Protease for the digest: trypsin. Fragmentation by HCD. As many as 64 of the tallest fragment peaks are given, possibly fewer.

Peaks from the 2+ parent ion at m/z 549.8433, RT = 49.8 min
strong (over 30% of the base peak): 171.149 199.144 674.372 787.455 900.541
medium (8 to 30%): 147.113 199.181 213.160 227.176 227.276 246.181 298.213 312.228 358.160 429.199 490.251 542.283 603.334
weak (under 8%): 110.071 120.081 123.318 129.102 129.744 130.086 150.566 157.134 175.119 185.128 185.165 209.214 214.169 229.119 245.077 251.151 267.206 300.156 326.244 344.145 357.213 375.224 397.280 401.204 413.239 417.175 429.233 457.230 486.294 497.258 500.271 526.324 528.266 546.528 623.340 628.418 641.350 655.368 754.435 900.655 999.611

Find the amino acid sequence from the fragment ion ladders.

Neutral mass 1097.672 Da (precursor m/z 549.8433, 2+).

Start at 19.018 (water plus a proton) and follow the y series from the C-terminus:
y1 147.113: +128.095 = K
y2 246.181: +99.068 = V
y3 375.224: +129.043 = E
y4 490.251: +115.027 = D
y5 603.334: +113.083 = L/I
y6 674.372: +71.038 = A
y7 787.455: +113.083 = L/I
y8 900.541: +113.086 = L/I
y9 999.611: +99.070 = V
From the last y ion to the intact peptide (MH+): 99.07 = V

For the b series, read from the N-terminus and start from a proton (1.007):
b2 199.144: +198.137 = perhaps V + V
b3 312.228: +113.084 = L/I

The sequence assigned to this spectrum is VVLLALDEVK, and its computed mass is 1097.670 Da. Caveat: nothing in these steps tells L from I.

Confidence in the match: 0.99
Peak identities: 171.149 = a2, 199.144 = b2, 900.541 = y8, 674.372 = y6, 787.455 = y7, 199.181 = internal LL-CO, 490.251 = y4, 603.334 = y5, 312.228 = b3, 246.181 = y2, 429.199 = internal ALDE, 227.176 = internal LL, 298.213 = internal LLA, 147.113 = y1, 358.160 = internal LDE, 213.160 = internal VL, 375.224 = y3, 999.611 = y9, 129.102 = y1-H2O, 185.165 = internal VL-CO, 357.213 = y3-H2O, 185.128 = internal LA, 130.086 = y1-NH3, 300.156 = internal ALD, 245.077 = internal DE, 457.230 = internal LDEV, 157.134 = internal LA-CO, 413.239 = internal LALD, 229.119 = internal LD, 326.244 = internal VLL, 344.145 = internal DEV, 397.280 = internal VLLA